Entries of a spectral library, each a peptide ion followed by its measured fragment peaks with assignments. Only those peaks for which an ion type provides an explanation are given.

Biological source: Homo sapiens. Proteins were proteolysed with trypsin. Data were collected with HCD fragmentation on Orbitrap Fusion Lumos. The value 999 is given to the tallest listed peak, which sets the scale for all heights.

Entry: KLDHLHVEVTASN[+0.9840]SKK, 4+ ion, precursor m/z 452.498
181.623 198 y3++
239.137 281 y4++
275.207 244 y2
282.652 194 y5++
362.239 435 y3
422.246 193 b7++
477.266 631 y4
478.253 473 b8-NH3++
486.766 999 b8++
536.300 527 b9++
564.298 965 y5
577.819 354 b10-H2O++
622.343 215 b11++
635.334 379 y6
Estimated confidence: 98%

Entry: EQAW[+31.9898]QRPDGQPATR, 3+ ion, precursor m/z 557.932
175.119 195 y1
222.631 273 y4++
226.118 97 int(QP)
240.097 712 b2-H2O
241.081 105 b2-NH3
258.108 224 b2
283.139 93 int(GQP)
311.135 249 b3-H2O
347.203 72 y3
427.229 73 y4-NH3
444.256 739 y4
499.262 284 y9++
554.285 59 y10-H2O++
554.778 165 y10-NH3++
563.291 751 y10++
574.273 69 int(AW[+31.9898]QR)
629.335 376 y6
663.320 785 y11-H2O++
672.325 314 y11++
698.837 134 y12-H2O++
699.334 168 y12-NH3++
707.843 999 y12++
763.361 57 y13-NH3++
771.869 65 y13++
841.415 312 y8
Estimated confidence: 90%